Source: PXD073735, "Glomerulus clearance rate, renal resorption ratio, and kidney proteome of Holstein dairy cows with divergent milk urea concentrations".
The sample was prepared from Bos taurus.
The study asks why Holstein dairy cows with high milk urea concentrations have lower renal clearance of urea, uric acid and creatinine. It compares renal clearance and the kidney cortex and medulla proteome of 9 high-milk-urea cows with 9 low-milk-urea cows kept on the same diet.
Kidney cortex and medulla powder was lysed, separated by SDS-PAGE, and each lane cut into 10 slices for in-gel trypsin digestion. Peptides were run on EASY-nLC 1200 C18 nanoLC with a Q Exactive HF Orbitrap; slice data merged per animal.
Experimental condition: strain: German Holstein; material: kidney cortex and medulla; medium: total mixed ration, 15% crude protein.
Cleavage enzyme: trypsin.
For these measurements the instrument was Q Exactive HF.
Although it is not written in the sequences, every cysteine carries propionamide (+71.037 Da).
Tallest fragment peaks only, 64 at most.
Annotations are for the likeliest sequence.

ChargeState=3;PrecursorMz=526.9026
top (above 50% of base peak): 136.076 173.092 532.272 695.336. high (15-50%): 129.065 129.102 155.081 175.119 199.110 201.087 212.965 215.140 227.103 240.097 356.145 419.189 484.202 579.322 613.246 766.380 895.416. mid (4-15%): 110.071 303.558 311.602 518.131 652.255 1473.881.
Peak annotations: imm Y (136.076); a2 (173.092); int(EP-28) (199.110); b2 (201.087); int(EP) (227.103); int(EPE) (356.145); y3 (419.189); int(PEEQ) (484.202); y4 (532.272); int(PEEQE) (613.246); y5 (695.336); y6 (766.380); y7 (895.416)
Top candidate: AEPEEQEAYLRED (confidence 99%)
Elemental formula: C66H99N17O28; Backbone bonds with an ion: 6 of 12; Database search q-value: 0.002; Protein: Diablo IAP-binding mitochondrial protein (DIABLO, A0AAA9T9X9); Protein positions: 274-286; Species: Bos taurus; Observed mass: 1577.686 Da; Order not fixed by the main ion series: A1-E2, P3-Q6, R11-D13